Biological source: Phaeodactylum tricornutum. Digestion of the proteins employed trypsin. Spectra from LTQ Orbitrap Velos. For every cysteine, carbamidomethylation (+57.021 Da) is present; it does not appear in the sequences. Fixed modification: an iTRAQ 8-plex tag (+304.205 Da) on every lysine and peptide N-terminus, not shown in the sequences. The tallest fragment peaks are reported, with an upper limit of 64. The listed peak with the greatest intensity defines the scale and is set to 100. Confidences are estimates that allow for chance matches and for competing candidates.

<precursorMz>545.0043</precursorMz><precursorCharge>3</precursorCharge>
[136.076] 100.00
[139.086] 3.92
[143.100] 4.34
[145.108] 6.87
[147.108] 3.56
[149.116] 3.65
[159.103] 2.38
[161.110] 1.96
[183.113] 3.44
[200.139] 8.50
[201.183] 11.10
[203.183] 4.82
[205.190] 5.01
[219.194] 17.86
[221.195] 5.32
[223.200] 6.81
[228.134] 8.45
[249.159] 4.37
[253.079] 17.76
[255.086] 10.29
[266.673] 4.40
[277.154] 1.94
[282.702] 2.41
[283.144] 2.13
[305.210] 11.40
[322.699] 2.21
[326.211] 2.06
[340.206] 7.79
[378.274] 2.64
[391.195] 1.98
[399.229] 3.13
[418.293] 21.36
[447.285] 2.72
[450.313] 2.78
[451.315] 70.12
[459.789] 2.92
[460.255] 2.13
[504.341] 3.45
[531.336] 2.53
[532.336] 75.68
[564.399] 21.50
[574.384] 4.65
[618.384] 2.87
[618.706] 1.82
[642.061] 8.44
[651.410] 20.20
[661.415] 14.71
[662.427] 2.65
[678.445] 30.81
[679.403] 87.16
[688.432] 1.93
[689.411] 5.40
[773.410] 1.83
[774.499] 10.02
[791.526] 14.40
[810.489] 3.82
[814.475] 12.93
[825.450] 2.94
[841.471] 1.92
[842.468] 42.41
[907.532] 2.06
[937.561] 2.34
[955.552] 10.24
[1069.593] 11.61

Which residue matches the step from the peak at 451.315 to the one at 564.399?
The gap equals 113.084 and corresponds to leucine or isoleucine (L/I), which has a residue mass of 113.084.

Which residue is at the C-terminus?
Lysine (K).

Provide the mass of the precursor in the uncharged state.
Subtract 1.00728 from the m/z and multiply the result by 3: 1631.991 Da.

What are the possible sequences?
LNFYLNLK
Estimated confidence: 0.99

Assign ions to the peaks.
136.08 (Y immonium), 200.14 (internal LN-CO), 228.13 (internal LN), 249.16 (internal YL-CO), 277.15 (internal YL), 282.70 (y2²⁺), 305.21 (tag ion), 391.20 (internal YLN), 418.29 (b1), 451.32 (y1), 504.34 (a2), 532.34 (b2), 564.40 (y2), 651.41 (a3), 661.42 (y3-NH3), 678.45 (y3), 679.40 (b3), 774.50 (y4-NH3), 791.53 (y4), 814.48 (a4), 842.47 (b4), 937.56 (y5-NH3), 955.55 (b5), 1069.59 (b6)

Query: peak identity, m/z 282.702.
The peak at m/z 282.702 is assigned to y2²⁺, which represents the last 2 residues (LK), charge 2+.

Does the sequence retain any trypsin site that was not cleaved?
Count: 0.

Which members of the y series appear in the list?
y1, y2, y3 and y4.